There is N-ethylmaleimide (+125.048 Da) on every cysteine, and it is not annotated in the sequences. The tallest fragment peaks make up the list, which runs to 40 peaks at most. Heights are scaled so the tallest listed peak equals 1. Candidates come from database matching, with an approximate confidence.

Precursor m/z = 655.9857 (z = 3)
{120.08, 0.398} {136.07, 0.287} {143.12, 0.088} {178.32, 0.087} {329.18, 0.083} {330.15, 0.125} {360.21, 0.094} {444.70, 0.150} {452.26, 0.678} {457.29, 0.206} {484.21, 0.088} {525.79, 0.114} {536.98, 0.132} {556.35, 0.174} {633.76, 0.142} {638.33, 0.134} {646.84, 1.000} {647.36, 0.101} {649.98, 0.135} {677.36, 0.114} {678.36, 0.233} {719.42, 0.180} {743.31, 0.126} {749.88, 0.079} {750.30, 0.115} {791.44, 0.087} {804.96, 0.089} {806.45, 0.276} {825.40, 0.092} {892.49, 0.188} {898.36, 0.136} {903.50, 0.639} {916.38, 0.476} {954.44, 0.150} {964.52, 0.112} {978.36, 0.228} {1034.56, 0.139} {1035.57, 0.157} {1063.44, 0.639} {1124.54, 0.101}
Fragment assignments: 457.29 = y4, 556.35 = y5 +V, 719.42 = y6 +Y, 360.21 = y6^2, 806.45 = y7 +S, 903.50 = y8 +P, 452.26 = y8^2, 525.79 = y9^2 +F, 749.88 = y13^2, 916.38 = b9, 1063.44 = b10 +F, 898.36 = b9-H2O, 649.98 = parent-H2O^3, 120.08 = immonium F, 136.07 = immonium Y
Possible peptides:
#1 AGSDHPSTYFPSYVGRPK 90%
PTMs: none
Chemical formula: C89H128N24O27
Precursor error: -1.4 ppm
Explained intensity: 53%
Bond coverage: 7 of 17
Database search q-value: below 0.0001
Precursor neutral mass: 1964.935 Da
Residues the ladder does not order: A1-H5, P6-Y9, G15-K18

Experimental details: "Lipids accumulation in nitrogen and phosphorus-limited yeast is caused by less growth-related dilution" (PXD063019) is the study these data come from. The study's record names Yarrowia lipolytica and Rhodotorula toruloides. Conditions of this sample: strain: IFO0880; material: cells; method: label-free data-dependent acquisition, Orbitrap Fusion Lumos. The proteins had been digested by trypsin. Peptides were fragmented with HCD.